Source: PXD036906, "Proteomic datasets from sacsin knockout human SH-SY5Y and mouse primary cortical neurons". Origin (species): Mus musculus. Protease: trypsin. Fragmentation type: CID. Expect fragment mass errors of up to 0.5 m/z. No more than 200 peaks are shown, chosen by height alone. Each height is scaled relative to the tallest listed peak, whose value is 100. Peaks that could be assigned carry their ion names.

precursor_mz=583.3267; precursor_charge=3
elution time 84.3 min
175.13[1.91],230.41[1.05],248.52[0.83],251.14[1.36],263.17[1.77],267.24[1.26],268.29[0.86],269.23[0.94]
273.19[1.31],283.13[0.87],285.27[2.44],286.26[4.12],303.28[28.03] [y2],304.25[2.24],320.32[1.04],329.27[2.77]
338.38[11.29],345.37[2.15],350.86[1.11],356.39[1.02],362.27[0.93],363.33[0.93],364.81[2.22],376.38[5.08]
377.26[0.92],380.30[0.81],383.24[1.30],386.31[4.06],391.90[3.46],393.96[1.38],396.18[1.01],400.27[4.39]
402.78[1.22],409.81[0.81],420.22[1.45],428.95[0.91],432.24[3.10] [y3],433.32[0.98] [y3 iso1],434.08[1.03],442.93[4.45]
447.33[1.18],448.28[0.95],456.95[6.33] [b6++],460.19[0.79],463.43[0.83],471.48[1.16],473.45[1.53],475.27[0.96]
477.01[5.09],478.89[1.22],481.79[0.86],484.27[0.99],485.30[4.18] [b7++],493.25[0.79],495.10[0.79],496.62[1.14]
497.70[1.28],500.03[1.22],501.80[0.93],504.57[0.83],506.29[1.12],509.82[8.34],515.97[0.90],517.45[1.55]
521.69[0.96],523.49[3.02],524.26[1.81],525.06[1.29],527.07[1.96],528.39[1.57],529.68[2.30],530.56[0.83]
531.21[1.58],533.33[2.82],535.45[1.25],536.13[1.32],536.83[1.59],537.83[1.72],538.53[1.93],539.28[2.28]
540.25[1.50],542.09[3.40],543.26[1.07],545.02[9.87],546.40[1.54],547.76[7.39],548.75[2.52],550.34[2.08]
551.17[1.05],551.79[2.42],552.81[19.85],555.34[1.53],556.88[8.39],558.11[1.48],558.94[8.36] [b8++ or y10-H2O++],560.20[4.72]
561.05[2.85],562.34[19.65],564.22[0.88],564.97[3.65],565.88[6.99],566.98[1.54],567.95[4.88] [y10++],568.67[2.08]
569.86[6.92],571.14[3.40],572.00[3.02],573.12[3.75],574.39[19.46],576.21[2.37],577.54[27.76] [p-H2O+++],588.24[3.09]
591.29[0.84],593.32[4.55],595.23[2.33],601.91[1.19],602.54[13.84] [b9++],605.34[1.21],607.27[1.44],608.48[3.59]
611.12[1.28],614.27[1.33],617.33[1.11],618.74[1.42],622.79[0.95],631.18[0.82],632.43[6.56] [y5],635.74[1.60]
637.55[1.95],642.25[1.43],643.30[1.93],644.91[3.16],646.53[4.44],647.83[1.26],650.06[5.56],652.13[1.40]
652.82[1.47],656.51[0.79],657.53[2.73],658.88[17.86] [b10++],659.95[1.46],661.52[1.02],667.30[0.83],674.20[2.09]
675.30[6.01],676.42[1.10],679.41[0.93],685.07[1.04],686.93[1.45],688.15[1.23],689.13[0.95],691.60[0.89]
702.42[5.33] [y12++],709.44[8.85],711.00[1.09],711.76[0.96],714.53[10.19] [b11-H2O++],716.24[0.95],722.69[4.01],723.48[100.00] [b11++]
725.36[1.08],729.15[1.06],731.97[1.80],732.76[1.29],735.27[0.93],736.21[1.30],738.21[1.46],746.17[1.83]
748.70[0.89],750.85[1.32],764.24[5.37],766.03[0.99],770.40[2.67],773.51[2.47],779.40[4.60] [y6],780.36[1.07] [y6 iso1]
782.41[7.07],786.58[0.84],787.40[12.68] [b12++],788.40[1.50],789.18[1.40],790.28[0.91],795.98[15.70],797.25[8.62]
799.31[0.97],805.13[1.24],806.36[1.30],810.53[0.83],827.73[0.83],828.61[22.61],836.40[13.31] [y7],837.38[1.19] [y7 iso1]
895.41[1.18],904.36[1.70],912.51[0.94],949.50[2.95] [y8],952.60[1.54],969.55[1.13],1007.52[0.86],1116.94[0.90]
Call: (+229.16)-DRLNALGFSLEQR
Chance of being right: 0.99
Mods: a TMT 6/10/11-plex tag on the N-terminus | Formula: C73[13C]4H127N22[15N]O23 | Calculated mass: 1746.9580 Da | Error: +0.2 ppm | Matched intensity: 37% | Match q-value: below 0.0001 | Protein: Cytospin-A (Specc1l, Q2KN98) | Location: 270-282 | Species: Mus musculus | Observed mass: 1746.958 Da